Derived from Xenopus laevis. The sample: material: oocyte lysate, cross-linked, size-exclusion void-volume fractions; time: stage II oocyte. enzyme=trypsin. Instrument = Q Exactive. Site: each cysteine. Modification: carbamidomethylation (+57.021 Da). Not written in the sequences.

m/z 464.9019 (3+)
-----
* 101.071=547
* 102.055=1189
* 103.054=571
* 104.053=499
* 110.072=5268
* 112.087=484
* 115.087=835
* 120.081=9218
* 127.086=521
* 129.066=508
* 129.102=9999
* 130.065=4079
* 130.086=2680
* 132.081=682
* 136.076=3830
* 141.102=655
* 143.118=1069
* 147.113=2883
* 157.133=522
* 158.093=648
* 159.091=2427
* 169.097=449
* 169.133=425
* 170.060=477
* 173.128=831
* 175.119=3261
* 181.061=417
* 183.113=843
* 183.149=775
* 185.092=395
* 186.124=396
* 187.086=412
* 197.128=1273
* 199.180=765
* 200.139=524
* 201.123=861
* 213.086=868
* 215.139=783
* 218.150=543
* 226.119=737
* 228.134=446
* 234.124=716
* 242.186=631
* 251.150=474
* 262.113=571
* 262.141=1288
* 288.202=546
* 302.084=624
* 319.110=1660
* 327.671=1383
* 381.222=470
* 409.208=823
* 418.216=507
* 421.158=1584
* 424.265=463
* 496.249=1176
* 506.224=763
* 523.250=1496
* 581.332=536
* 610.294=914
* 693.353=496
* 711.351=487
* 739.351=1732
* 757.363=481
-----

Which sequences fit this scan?
* ELRDWGLNFDK (confidence 99%)

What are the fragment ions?
- a1, 102.055
- Imm-R-NH3, 112.087
- Imm-F, 120.081
- y1-H2O, 129.102
- y1-NH3, 130.086
- y1, 147.113
- Imm-W, 159.091
- a2, 215.139
- y2, 262.141
- b3-H2O, 381.222
- y3, 409.208
- b4-H2O, 496.249
- y4-NH3, 506.224
- y4, 523.250
- y6, 693.353
- b6-H2O, 739.351
- b6, 757.363

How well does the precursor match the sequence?
The theoretical m/z is 464.9017, which gives an error of +0.4 ppm.